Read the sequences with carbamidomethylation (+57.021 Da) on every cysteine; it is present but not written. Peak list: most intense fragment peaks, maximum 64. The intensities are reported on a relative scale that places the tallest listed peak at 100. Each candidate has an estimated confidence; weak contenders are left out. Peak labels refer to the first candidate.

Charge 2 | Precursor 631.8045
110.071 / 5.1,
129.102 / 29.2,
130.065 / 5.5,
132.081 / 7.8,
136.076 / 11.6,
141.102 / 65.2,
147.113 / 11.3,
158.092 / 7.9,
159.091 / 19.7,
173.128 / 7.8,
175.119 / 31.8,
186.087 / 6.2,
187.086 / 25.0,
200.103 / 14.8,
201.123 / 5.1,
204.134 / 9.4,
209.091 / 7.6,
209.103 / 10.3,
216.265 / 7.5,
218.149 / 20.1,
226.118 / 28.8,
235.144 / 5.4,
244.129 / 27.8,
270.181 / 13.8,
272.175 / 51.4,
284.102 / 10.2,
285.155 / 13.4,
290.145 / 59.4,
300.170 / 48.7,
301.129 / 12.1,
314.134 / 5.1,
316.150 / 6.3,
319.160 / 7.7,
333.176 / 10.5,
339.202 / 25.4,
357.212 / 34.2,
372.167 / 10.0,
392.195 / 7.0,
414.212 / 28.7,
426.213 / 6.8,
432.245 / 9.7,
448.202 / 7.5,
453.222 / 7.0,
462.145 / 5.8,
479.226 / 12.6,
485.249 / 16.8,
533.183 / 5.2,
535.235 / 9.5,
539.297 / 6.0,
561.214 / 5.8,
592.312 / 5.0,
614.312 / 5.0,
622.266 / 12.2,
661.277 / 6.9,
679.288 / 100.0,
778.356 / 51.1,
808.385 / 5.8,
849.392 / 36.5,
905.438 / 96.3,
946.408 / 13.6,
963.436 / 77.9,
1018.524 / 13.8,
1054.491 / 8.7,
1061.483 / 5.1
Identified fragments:
147.113: y1+ +K
218.149: y2+ +A
333.176: y3+ +D
448.202: y4+ +D
535.235: y5+ +S
622.266: y6+ +S
679.288: y7+ +G
778.356: y8+ +V
849.392: y9+ +A
963.436: y10+ +N
300.170: b2+ +LW
414.212: b3+ +N
485.249: b4+ +A
129.102: y1-H2O+
201.123: y2-NH3+
316.150: y3-NH3+
661.277: y7-H2O+
946.408: y10-NH3+
272.175: a2+
158.092: int(NA-CO)
186.087: int(NA)
226.118: int(VGS-H2O)
244.129: int(VGS)
285.155: int(NAV)
301.129: int(WN)
372.167: int(WNA)
159.091: W immonium
Top candidate: LWNAVGSSDDAK
Reliability: 99%
Other candidates: n/a
Calculated monoisotopic mass: 1261.5939 Da | Explained intensity: 54% | Bonds covered: 10 of 11 | Residues the ladder does not order: L1-W2

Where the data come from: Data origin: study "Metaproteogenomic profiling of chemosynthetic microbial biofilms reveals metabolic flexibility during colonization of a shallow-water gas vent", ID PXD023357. Experimental condition: organism: microbial mat metagenome (Epsilon- and Gammaproteobacteria); material: filamentous microbial biofilm; setting: shallow-water marine gas vent, about 3 m depth; extract: total protein, Laemmli buffer and urea, in-gel trypsin digest; method: label-free nanoLC-MS/MS, C18, Q Exactive HF, data-dependent acquisition. Protease: trypsin.